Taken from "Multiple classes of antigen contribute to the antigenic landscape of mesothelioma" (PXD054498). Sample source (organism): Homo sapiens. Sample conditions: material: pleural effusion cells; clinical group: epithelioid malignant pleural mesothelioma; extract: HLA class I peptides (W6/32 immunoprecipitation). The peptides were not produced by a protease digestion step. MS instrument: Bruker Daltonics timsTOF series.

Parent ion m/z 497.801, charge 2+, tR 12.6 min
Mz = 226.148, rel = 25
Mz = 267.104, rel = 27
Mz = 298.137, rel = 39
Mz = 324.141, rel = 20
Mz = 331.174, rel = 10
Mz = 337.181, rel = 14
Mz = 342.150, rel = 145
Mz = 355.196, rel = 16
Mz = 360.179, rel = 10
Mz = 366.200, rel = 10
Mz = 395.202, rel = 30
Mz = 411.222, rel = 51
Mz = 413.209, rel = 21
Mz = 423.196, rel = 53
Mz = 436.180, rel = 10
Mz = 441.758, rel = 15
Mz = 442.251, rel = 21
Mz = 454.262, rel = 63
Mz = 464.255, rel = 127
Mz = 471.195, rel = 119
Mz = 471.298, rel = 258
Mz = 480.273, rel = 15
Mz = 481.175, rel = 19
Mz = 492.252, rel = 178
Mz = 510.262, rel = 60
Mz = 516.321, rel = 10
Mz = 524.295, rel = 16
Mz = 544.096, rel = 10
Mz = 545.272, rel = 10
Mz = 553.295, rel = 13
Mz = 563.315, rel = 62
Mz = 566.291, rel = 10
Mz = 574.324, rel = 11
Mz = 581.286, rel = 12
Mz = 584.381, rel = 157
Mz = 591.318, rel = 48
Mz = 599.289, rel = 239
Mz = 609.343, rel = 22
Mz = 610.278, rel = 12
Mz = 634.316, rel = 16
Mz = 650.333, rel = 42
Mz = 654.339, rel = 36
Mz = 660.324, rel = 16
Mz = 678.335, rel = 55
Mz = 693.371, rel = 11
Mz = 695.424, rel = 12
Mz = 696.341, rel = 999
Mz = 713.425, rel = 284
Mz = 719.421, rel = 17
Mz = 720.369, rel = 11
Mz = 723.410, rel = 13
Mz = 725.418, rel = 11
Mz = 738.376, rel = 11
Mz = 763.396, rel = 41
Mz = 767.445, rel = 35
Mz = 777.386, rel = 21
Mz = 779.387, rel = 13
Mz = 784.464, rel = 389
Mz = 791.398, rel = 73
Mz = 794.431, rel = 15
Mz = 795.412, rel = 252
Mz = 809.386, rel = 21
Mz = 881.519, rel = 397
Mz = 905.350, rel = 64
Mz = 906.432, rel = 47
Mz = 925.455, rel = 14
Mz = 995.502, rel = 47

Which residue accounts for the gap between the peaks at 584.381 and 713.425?
The difference is 129.044, which corresponds to glutamate (E), residue mass 129.043.

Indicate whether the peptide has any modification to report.
No, none to report.

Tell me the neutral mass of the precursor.
993.587 Da [(m/z − 1.00728) × 2].

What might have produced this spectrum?
LPAELPAKR
Estimated confidence: confident, 99%

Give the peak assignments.
internal PAE at 298.137, b(4) at 411.222, y(4)-NH3 at 454.262, y(4) at 471.298, b(5) at 524.295, y(5) at 584.381, y(6)-H2O at 695.424, y(6) at 713.425, y(7)-NH3 at 767.445, y(7) at 784.464, y(8) at 881.519
Likely also present: AEVPKEHW, charge 2, m/z 498.25; its peaks: y(2) at 342.150, y(3) at 471.195, y(4) at 599.289, b(6) at 654.339, y(5) at 696.341, b(7) at 791.398, y(6) at 795.412